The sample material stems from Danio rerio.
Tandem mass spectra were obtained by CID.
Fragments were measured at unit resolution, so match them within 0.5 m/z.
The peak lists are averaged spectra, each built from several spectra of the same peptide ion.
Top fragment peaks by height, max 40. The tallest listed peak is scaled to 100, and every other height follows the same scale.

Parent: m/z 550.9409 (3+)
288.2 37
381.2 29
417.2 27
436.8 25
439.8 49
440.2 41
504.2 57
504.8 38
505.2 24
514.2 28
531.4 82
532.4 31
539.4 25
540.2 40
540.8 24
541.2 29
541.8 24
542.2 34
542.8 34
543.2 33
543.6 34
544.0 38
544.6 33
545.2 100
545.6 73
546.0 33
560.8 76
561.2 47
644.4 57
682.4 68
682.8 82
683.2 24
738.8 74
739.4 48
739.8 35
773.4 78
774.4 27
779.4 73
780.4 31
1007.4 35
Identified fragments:
- 288.2: y2
- 417.2: y3
- 531.4: y4
- 644.4: y5
- 773.4: y6
- 436.8: y7^2+
- 779.4: b7
- 439.8: b8^2+
- 1007.4: b9
- 504.2: b9^2+
- 560.8: b10^2+
- 682.8: b12^2+
- 738.8: b13^2+
- 514.2: y4-17
- 381.2: b7-18^2+
- 545.2: precursor-18^3+
- 532.4: y4 13C
- 774.4: y6 13C
- 780.4: b7 13C
Hits:
#1 RGDAESYVELNELR	99%
Modifications: none; Monoisotopic mass: 1649.8009 Da; Bond coverage: 7 of 13; Residues the ladder does not order: R1-Y7